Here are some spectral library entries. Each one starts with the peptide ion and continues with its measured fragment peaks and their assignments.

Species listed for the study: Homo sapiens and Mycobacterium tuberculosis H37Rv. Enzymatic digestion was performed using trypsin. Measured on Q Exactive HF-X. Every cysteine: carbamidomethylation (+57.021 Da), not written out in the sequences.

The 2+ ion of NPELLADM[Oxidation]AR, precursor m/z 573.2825
102.06 180 immonium E
105.07 325
110.07 508
120.08 227
129.10 482
130.07 127
130.09 179
133.06 171
136.08 441
147.11 431
158.09 196 y1-NH3+
159.08 127
169.10 169
171.11 131
175.12 999 y1+
181.06 166
185.13 246
185.16 130
195.08 312 b2-NH3+
199.11 143
199.18 348
201.12 176
212.10 459 b2+
215.10 124
215.14 211
216.10 238
218.15 360
227.10 190
227.18 249
243.13 330
244.17 243
246.18 217
290.15 128
306.11 178
307.09 274
324.12 198 b3-NH3+
328.19 747
330.14 182
331.23 176
340.19 146 int(PEL)
341.14 403 b3+
350.17 141
356.22 177 int(ELL)
359.27 222
366.70 156
393.19 121 y3+
399.26 179
427.26 166 int(ELLA)
456.74 156
508.22 189 y4+
515.26 246 y5-CH4SO+
550.29 131 b5-NH3+
555.35 256
556.26 129
579.25 715 y5+
628.34 490 y6-CH4SO+
692.34 549 y6+
717.39 131
732.39 291
741.43 486 y7-CH4SO+
744.38 140
805.42 426 y7+
918.47 165
934.47 220 y8+
Confidence: 0.99

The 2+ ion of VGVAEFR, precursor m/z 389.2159
102.06 12 immonium E
110.07 57
115.09 11
120.08 78 immonium F
129.10 169 a2+
130.09 36
136.08 33
143.12 37 int(VA-CO)
147.11 49
157.09 11
157.10 226 b2+
158.09 43 y1-NH3+
170.06 11
171.11 40 int(VA)
173.13 13
175.12 150 y1+
183.11 11
185.09 16
185.16 61
190.10 16
201.09 23 int(AE)
211.14 34
213.09 40
213.16 12
223.06 18
228.13 19 int(GVA)
232.14 11
233.16 11
248.16 35
250.63 12
251.15 23
253.09 18
256.17 46 b3+
305.16 82 y2-NH3+
307.18 13
311.17 21 y5++
322.19 331 y2+
322.81 12
340.82 24
350.22 12
357.18 16 int(GVAE)
359.19 19
366.80 13
370.67 44
416.19 17
427.21 20
433.22 14 y3-H2O+
434.20 16 y3-NH3+
444.26 13
451.23 134 y3+
474.22 26
491.24 21
505.24 26 y4-NH3+
510.25 15
517.27 22
518.31 21
522.27 630 y4+
621.33 273 y5+
623.33 13
646.39 14
661.33 30 y6-NH3+
678.36 999 y6+
740.33 13
740.41 15
Confidence: 0.99

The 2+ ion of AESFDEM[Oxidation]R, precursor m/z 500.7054
101.07 76
102.06 366 immonium E
110.07 404
113.75 60
115.09 66
120.08 181 immonium F
125.69 62
128.07 82
129.10 182
133.06 103
136.08 335
147.11 153
148.57 76
155.08 279
165.05 83
173.09 973 a2+
175.12 337 y1+
182.08 85
186.09 69
194.76 73
201.09 627 b2+
207.11 225
216.23 72
240.10 91
246.16 213
254.15 67
258.16 178 y2-CH4SO+
270.11 106 b3-H2O+
272.17 94
284.17 67
288.12 88 b3+
322.15 82 y2+
323.39 62
368.16 84
387.20 175 y3-CH4SO+
451.20 170 y3+
491.76 128
503.26 124
566.22 336 y4+
616.34 110
649.29 246 y5-CH4SO+
704.96 69
713.29 201 y5+
719.66 84
736.33 999 y6-CH4SO+
800.33 603 y6+
Confidence: 0.99

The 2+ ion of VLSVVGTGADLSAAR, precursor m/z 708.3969
101.07 62
110.07 141
113.75 63
120.08 147
129.10 222
130.07 57
130.09 66
136.08 663
147.11 113
159.11 68 int(SV-CO)
173.09 55
175.12 181 y1+
185.16 960 a2+
187.11 114 int(SV)
207.11 197
213.16 632 b2+
235.11 109
249.16 102
251.10 89
251.15 65
258.14 57 int(VGT)
263.14 63
279.10 205
282.18 306 b3-H2O+
284.14 388
286.14 81
288.20 202
300.19 221 b3+
316.11 73
350.13 215
353.26 60
381.25 290 b4-H2O+
385.24 61
392.18 69
397.22 136
399.26 70 b4+
429.20 74
466.24 75
479.18 67
507.27 58
517.31 159 y5+
612.31 251
614.82 139
632.33 59 y6+
703.38 148 y7+
725.39 208
732.38 70
760.39 247 y8+
819.42 158
836.43 76
854.43 124
855.51 88
861.44 156 y9+
875.47 60
900.45 81 y10-H2O+
918.46 999 y10+
925.47 198
999.53 60 y11-H2O+
1017.53 567 y11+
1040.50 229
1045.60 57
1067.54 71
1182.56 144
1203.57 294
Confidence: 0.99

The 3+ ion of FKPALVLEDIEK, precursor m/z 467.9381
101.07 155
102.06 214 immonium E
120.08 410 immonium F
129.07 218
129.10 489 y1-H2O+
130.05 215
130.07 203
130.09 133 y1-NH3+
136.08 557
147.08 257
147.11 206 y1+
159.09 114
169.10 247
185.17 152
195.08 114
199.11 338
201.12 116
223.07 180
235.14 253
240.10 254
240.13 151
241.08 440
243.13 173
254.15 197
258.11 283
258.15 380 y2-H2O+
263.14 182
265.18 190
270.14 474
276.16 279 y2+
276.17 107 b2+
282.18 497 int(PAL)
290.09 119
300.15 128
303.20 134
323.13 171
325.19 165
327.21 132
338.14 150
358.16 515 int(LED)
377.18 322
381.25 241 int(PALV)
387.17 113
389.24 222 y3+
410.28 186 int(KPAL)
417.24 201
437.20 107
438.27 445
444.26 129 b4+
450.23 261
504.27 411 y4+
530.33 112
536.27 133
537.34 173
540.32 308 b5-NH3+
557.34 413 b5+
615.30 174 y5-H2O+
632.33 112
633.31 769 y5+
656.41 219 b6+
677.40 224
693.37 115
746.39 999 y6+
845.47 114 y7+
Confidence: 0.99

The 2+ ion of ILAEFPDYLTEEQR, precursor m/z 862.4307
113.75 24
120.08 111 immonium F
129.10 31
129.42 28
136.08 36 immonium Y
167.08 34
173.09 31 int(AE-CO)
175.12 26 y1+
179.81 26
185.13 78 int(LA)
199.18 330 a2+
201.09 118 int(AE)
201.12 31
207.59 26
213.09 43 int(PD)
227.16 35
227.18 328 b2+
229.12 29
244.13 27
244.16 31
249.12 29 int(EF-CO)
277.12 30 int(EF)
298.14 56
298.21 167 b3+
303.18 115 y2+
311.12 26
314.17 116 int(LAE)
329.22 52
348.15 130 int(AEF)
369.18 53
376.15 54 int(PDY)
387.19 32
390.20 26
399.26 43 a4+
427.26 95 b4+
432.22 45 y3+
433.24 53
461.24 103 int(LAEF)
489.24 36 int(PDYL)
529.30 49
546.33 26
575.77 119 y9++
649.31 61 y10++
662.31 109 y5+
764.22 26
770.58 26
775.39 70 y6+
798.47 34
841.45 46
842.46 48
914.49 44
938.46 255 y7+
1053.48 111 y8+
1108.61 40
1109.61 119
1113.84 32
1113.96 30
1133.51 36 y9-NH3+
1150.54 999 y9+
1223.65 37
1224.66 79
1297.61 257 y10+
1426.64 99 y11+
1497.68 145 y12+
Confidence: 0.99